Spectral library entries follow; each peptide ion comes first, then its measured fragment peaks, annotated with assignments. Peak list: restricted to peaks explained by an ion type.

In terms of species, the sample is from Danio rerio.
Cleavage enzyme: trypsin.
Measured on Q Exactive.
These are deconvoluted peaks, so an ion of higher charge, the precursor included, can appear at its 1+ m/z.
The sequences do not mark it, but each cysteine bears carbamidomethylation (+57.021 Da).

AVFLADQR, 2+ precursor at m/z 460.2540
```
[101.07:10] [immonium Q]
[120.08:92] [immonium F]
[143.12:100] [a2]
[157.13:9] [LA-CO internal]
[171.11:33] [b2]
[175.12:16] [y1]
[185.13:7] [LA internal]
[233.16:34] [FL-CO internal]
[261.16:14] [FL internal]
[286.15:9] [y2-NH3]
[303.18:97] [y2]
[318.18:12] [b3]
[418.20:7] [y3]
[489.24:62] [y4]
[602.33:26] [y5]
[749.39:85] [y6]
```
Certainty: high

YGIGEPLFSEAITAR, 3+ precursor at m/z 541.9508
```
[102.06:14] [immonium E]
[120.08:100] [immonium F]
[136.08:37] [immonium Y]
[175.12:32] [y1]
[347.20:17] [y3]
[460.29:15] [y4]
[531.33:27] [y5]
[730.38:11] [b7]
[747.40:27] [y7]
[894.46:13] [y8]
```
Certainty: high

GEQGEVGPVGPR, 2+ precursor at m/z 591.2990
```
[101.07:37] [immonium Q]
[102.06:9] [immonium E]
[159.08:24] [a2]
[175.12:7] [y1]
[186.09:6] [QG internal]
[187.07:31] [b2]
[298.10:8] [b3-NH3]
[315.13:14] [b3]
[329.19:21] [y3]
[372.15:9] [b4]
[525.31:24] [y5]
[582.34:100] [y6]
[681.40:68] [y7]
[810.44:19] [y8]
[867.47:73] [y9]
[977.52:39] [y10-H2O]
[978.50:9] [y10-NH3]
```
Certainty: high

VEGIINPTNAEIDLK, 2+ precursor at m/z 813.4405
```
[129.10:22] [y1-H2O]
[130.09:14] [y1-NH3]
[147.11:30] [y1]
[201.12:100] [a2]
[229.12:28] [b2]
[260.20:23] [y2]
[286.14:57] [b3]
[300.15:11] [EGI internal]
[371.23:31] [a4]
[399.22:18] [b4]
[494.30:27] [b5-H2O]
[1000.53:63] [y9]
[1114.57:31] [y10]
[1227.66:27] [y11]
```
Certainty: high

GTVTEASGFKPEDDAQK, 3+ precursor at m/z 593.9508
```
[101.07:11] [immonium Q]
[120.08:12] [immonium F]
[129.10:81] [y1-H2O]
[130.09:13] [y1-NH3]
[131.08:31] [a2]
[141.07:10] [b2-H2O]
[147.11:28] [y1]
[159.08:33] [b2]
[173.13:16] [TV-CO internal]
[183.11:9] [TV-H2O internal]
[201.12:17] [TV internal]
[203.10:14] [TE-CO internal]
[231.10:21] [TE internal]
[240.13:38] [b3-H2O]
[258.14:14] [b3]
[275.17:11] [y2]
[346.21:17] [y3]
[461.23:11] [y4]
[802.36:79] [y7]
[1221.57:27] [y11]
[1292.61:63] [y12]
[1403.64:12] [y13-H2O]
[1421.65:46] [y13]
[1504.69:12] [y14-H2O]
[1522.70:100] [y14]
[1621.77:39] [y15]
```
Certainty: high

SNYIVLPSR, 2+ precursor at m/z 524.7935
```
[136.08:53] [immonium Y]
[175.12:34] [y1]
[185.05:9] [b2-NH3]
[202.08:76] [b2]
[249.16:16] [YI-CO internal]
[277.15:7] [YI internal]
[342.18:13] [y3-NH3]
[359.20:21] [y3]
[365.15:32] [b3]
[472.29:28] [y4]
[571.36:100] [y5]
[684.44:44] [y6]
[847.50:31] [y7]
```
Certainty: high